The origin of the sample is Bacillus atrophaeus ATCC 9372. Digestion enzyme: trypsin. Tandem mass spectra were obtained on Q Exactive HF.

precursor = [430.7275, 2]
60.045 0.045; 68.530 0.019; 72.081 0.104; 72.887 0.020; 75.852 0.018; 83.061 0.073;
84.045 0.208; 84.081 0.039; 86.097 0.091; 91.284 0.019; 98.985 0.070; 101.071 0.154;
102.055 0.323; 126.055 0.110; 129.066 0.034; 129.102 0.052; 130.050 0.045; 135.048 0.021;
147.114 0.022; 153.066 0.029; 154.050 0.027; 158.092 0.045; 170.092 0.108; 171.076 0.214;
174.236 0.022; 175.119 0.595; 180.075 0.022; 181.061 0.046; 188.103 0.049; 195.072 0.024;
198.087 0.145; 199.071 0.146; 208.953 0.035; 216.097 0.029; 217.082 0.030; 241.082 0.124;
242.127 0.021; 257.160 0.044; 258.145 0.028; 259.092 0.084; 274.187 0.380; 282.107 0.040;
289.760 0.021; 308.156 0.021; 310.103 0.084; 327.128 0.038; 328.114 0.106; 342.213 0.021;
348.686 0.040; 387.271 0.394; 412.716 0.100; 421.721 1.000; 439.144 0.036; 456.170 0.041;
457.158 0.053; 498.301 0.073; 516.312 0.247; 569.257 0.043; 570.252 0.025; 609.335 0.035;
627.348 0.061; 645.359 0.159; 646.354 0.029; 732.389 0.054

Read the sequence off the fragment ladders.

The 2+ precursor ion, m/z 430.7275, has neutral mass 859.440 Da.

y ions: C-terminus first, starting mass water plus a proton (19.018):
y1 175.119: +156.101 = R
y2 274.187: +99.068 = V
y3 387.271: +113.084 = L/I
y4 516.312: +129.041 = E
y5 645.359: +129.047 = E
y6 732.389: +87.030 = S
Remaining mass between the last y ion and MH+: 128.06 = Q

The match is the peptide QSEELVR. Its calculated mass is 859.440 Da. The mass differences alone cannot distinguish L from I.

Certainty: 99%
Annotated peaks: {"imm S": 60.045, "imm V": 72.081, "imm E-H2O": 84.045, "imm L/I": 86.097, "a1": 101.071, "imm E": 102.055, "y1-NH3": 158.092, "y1": 175.119, "a2": 188.103, "b2-H2O": 198.087, "b2-NH3": 199.071, "b2": 216.097, "SE internal": 217.082, "EE-H2O internal": 241.082, "y2-NH3": 257.160, "EE internal": 259.092, "y2": 274.187, "b3-H2O": 327.128, "b3-NH3": 328.114, "y3": 387.271, "prec-H2O++": 421.721, "b4-H2O": 456.170, "b4-NH3": 457.158, "y4-H2O": 498.301, "y4": 516.312, "b5-H2O": 569.257, "y5-H2O": 627.348, "y5": 645.359, "y6": 732.389}